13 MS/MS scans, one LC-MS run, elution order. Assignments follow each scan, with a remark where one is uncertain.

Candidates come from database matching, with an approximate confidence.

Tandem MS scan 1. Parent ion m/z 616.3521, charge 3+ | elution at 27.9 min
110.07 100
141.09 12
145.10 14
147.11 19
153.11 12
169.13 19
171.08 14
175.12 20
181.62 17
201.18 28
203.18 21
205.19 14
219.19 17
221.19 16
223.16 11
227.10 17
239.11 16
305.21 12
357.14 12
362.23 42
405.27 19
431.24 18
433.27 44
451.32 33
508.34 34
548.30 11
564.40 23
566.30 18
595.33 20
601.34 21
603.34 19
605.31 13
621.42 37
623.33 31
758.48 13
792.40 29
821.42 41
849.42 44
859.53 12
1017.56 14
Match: [+304.2054]-SSSPEPVTH[+57.0215]LK[+304.2054]
Conf.: 70%
Also possible: none close
Annotation: 451.32: y1 | 564.40: y2 | 758.48: y3 | 859.53: y4 | 566.30: b3 | 792.40: b5 | 548.30: b3-H2O | 110.07: imm. H | 305.21: tag ion

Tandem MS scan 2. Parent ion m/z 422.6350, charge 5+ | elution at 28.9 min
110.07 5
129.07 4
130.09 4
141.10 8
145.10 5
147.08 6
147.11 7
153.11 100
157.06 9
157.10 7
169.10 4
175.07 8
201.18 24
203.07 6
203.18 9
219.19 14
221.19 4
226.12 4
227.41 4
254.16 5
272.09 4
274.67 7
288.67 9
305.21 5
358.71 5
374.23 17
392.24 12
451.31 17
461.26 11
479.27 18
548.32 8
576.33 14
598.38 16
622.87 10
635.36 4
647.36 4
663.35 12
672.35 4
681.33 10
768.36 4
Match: [+304.2054]-SSSDSPPRPQPAFK[+304.2054]
Conf.: 99%
Also possible: none close
Annotation: 451.31: y1 | 598.38: y2 | 622.87: y8++ | 392.24: b1 | 479.27: b2 | 681.33: b4 | 768.36: b5 | 672.35: b10++ | 461.26: b2-H2O | 647.36: internal PRPQPA | 305.21: tag ion

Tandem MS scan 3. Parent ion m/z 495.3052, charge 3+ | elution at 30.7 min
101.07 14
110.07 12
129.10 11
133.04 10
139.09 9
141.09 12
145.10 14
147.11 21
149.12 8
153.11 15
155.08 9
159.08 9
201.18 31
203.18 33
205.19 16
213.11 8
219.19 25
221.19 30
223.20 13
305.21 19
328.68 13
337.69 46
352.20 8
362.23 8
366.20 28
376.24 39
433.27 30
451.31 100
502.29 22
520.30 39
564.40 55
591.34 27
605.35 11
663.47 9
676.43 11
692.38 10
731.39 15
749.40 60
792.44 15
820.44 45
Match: [+304.2054]-AGSATGAVLK[+304.2054] with an M+1 precursor
Conf.: 99%
Also possible: none close
Annotation: 451.31: y1 | 564.40: y2 | 663.47: y3 | 376.24: b1 | 433.27: b2 | 520.30: b3 | 591.34: b4 | 692.38: b5 | 749.40: b6 | 820.44: b7 | 502.29: b3-H2O | 731.39: b6-H2O | 792.44: a7 | 305.21: tag ion

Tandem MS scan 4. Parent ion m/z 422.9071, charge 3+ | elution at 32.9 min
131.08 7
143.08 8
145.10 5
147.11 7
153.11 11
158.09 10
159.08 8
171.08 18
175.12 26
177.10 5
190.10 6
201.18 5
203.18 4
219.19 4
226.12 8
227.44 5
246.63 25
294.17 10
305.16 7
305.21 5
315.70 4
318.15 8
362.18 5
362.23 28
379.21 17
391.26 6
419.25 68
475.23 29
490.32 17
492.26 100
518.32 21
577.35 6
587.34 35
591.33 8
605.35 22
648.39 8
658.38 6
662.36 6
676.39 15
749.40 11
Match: [+304.2054]-GGVSAVP[+15.9949]GFR
Conf.: 90%
Also possible: none close
Annotation: 175.12: y1 | 379.21: y3 | 492.26: y4 | 246.63: y4++ | 591.33: y5 | 662.36: y6 | 749.40: y7 | 362.23: b1 | 419.25: b2 | 518.32: b3 | 605.35: b4 | 676.39: b5 | 158.09: y1-NH3 | 305.16: y2-NH3 | 362.18: y3-NH3 | 475.23: y4-NH3 | 587.34: b4-H2O | 658.38: b5-H2O | 391.26: a2 | 490.32: a3 | 131.08: internal SA-CO | 143.08: internal P[+15.9949]G-CO | 159.08: internal SA | 171.08: internal P[+15.9949]G | 318.15: internal P[+15.9949]GF

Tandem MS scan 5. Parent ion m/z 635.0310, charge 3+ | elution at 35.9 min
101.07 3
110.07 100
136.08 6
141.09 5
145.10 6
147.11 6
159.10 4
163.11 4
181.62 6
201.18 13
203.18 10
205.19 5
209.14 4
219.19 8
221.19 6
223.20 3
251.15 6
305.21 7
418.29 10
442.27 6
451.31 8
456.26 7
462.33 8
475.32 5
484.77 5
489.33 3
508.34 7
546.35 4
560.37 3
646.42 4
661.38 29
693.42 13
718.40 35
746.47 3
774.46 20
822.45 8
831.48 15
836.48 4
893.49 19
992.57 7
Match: no confident match

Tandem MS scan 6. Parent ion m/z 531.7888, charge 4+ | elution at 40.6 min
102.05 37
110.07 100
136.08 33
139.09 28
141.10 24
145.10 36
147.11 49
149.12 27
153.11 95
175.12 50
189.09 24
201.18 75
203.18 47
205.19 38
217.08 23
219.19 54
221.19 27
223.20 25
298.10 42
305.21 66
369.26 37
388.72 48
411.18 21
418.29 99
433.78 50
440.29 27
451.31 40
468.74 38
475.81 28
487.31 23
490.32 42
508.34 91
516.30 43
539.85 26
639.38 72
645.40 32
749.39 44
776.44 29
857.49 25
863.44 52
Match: [+304.2054]-ISEN[+0.9840]NVIIC[+57.0215]HMGK[+304.2054]
Conf.: 95%
Also possible: none close
Annotation: 451.31: y1 | 508.34: y2 | 639.38: y3 | 776.44: y4 | 388.72: y4++ | 468.74: y5++ | 418.29: b1 | 749.39: b4 | 863.44: b5 | 487.31: b2-H2O | 411.18: internal IC[+57.0215]H | 102.05: imm. E | 110.07: imm. H | 305.21: tag ion

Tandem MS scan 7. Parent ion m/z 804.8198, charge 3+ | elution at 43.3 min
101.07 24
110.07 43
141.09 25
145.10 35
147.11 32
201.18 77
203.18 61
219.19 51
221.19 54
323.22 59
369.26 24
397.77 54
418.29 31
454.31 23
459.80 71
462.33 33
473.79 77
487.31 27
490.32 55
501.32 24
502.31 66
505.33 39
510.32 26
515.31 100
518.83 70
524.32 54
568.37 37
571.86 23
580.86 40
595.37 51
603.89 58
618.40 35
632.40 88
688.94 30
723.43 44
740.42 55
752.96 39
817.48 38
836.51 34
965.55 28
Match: [+304.2054]-K[+304.2054]LE[+57.0215]VQLQELQSK[+304.2054]
Conf.: 45%
Also possible: none close
Annotation: 369.26: b1++ | 518.83: b3++ | 568.37: b4++ | 632.40: b5++ | 688.94: b6++ | 752.96: b7++ | 817.48: b8++ | 510.32: b3-NH3++ | 101.07: imm. Q

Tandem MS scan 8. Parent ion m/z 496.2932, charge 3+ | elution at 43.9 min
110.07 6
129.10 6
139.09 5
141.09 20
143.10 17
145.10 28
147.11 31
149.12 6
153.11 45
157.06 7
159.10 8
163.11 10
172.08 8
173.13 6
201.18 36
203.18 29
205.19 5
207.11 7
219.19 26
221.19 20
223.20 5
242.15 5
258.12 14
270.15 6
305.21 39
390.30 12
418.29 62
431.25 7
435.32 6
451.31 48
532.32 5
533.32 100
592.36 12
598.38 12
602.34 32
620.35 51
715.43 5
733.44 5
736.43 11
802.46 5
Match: [+304.2054]-IDSLS[-18.0106]SFK[+304.2054]
Conf.: 45%
Also possible: [+304.2054]-IDSLSS[-18.0106]FK[+304.2054] (40%)
Annotation for the first candidate: 451.31: y1 | 598.38: y2 | 418.29: b1 | 533.32: b2 | 620.35: b3 | 733.44: b4 | 802.46: b5 | 736.43: y4-H2O | 602.34: b3-H2O | 715.43: b4-H2O | 390.30: a1 | 592.36: a3 | 157.06: internal S[-18.0106]S | 305.21: tag ion

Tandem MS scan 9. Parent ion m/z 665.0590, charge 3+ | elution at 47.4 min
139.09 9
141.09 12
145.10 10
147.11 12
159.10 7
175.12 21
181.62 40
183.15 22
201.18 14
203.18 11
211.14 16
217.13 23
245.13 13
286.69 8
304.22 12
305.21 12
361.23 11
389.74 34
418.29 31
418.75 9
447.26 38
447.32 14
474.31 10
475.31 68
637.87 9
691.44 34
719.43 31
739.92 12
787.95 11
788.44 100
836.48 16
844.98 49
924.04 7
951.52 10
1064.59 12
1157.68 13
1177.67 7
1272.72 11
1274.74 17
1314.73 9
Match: unassigned

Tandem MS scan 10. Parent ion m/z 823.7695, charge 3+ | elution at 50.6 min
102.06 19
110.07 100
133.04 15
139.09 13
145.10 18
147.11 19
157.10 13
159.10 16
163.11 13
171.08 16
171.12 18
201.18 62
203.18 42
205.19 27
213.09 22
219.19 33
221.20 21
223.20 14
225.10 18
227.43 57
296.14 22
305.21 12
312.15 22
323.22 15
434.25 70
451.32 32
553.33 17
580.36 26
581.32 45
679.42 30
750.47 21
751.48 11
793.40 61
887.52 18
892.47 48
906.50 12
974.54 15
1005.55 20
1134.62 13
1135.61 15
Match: [+304.2054]-EFPDVLEC[+57.0215]TVSHAVEK[+304.2054] with an M+1 precursor
Conf.: 99%
Also possible: none close
Annotation: 451.32: y1 | 580.36: y2 | 679.42: y3 | 750.47: y4 | 887.52: y5 | 974.54: y6 | 434.25: b1 | 581.32: b2 | 793.40: b4 | 892.47: b5 | 1005.55: b6 | 553.33: a2 | 213.09: internal PD | 225.10: internal SH | 312.15: internal PDV | 102.06: imm. E | 110.07: imm. H | 133.04: imm. C(cam) | 305.21: tag ion

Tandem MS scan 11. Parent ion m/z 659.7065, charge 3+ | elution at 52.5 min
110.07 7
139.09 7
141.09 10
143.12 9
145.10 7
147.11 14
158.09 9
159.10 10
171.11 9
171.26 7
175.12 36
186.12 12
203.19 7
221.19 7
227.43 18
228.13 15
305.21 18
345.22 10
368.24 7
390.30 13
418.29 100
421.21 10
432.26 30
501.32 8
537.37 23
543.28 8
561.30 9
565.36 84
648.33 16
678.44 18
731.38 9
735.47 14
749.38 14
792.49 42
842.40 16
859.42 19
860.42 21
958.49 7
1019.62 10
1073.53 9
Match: [+304.2054]-LFIGGLNVQT[-18.0106]SESGLR
Conf.: 75%
Also possible: none close
Annotation: 175.12: y1 | 345.22: y3 | 432.26: y4 | 561.30: y5 | 648.33: y6 | 731.38: y7 | 859.42: y8 | 958.49: y9 | 418.29: b1 | 565.36: b2 | 678.44: b3 | 735.47: b4 | 792.49: b5 | 1019.62: b7 | 158.09: y1-NH3 | 543.28: y5-H2O | 842.40: y8-NH3 | 421.21: y8-H2O++ | 390.30: a1 | 537.37: a2 | 143.12: internal IG-CO | 171.11: internal IG | 228.13: internal LN | 305.21: tag ion

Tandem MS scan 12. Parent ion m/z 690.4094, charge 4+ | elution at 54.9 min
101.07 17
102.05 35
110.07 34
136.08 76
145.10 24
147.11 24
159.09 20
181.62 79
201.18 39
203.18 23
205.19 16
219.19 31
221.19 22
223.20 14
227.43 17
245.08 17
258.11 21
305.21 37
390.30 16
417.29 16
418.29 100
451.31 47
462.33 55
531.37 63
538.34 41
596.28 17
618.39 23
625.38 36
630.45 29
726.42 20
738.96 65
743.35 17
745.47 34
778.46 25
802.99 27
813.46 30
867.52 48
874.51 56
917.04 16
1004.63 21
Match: [+304.2054]-IIVDE[+57.0215]LK[+304.2054]QEVISTSSK[+304.2054]
Conf.: 35%
Also possible: [+304.2054]-IIVDELK[+304.2054]QE[+57.0215]VISTSSK[+304.2054] (10%)
Annotation for the first candidate: 451.31: y1 | 538.34: y2 | 625.38: y3 | 726.42: y4 | 813.46: y5 | 418.29: b1 | 531.37: b2 | 630.45: b3 | 745.47: b4 | 738.96: b7++ | 802.99: b8++ | 867.52: b9++ | 917.04: b10++ | 390.30: a1 | 101.07: imm. Q | 102.05: imm. E

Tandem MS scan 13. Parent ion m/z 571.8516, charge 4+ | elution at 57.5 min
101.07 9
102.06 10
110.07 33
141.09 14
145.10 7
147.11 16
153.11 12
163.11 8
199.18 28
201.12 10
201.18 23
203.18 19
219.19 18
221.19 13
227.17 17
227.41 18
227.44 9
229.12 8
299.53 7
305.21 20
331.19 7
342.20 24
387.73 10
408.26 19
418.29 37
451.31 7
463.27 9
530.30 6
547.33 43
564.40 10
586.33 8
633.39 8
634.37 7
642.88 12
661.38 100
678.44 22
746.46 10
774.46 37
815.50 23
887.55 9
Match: [+304.2054]-LENLLLLDLQHNK[+304.2054]L
Conf.: 99%
Also possible: none close
Annotation: 564.40: y2 | 678.44: y3 | 815.50: y4 | 408.26: y4++ | 586.33: y7++ | 642.88: y8++ | 418.29: b1 | 547.33: b2 | 661.38: b3 | 774.46: b4 | 887.55: b5 | 634.37: y8-NH3++ | 633.39: a3 | 746.46: a4 | 199.18: internal LL-CO | 227.17: internal LL | 101.07: imm. Q | 102.06: imm. E | 110.07: imm. H | 305.21: tag ion

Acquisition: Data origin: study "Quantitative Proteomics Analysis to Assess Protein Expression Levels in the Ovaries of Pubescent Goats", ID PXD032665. The sample was sourced from Capra hircus. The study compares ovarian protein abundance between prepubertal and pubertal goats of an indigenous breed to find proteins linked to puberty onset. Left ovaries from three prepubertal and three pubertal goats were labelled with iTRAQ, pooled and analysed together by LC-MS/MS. Recorded for this sample: strain: Anhui white goat; material: ovary; itraq mix: prepubertal and pubertal ovaries. Proteins were proteolysed with trypsin. Acquisition was done on Q Exactive HF.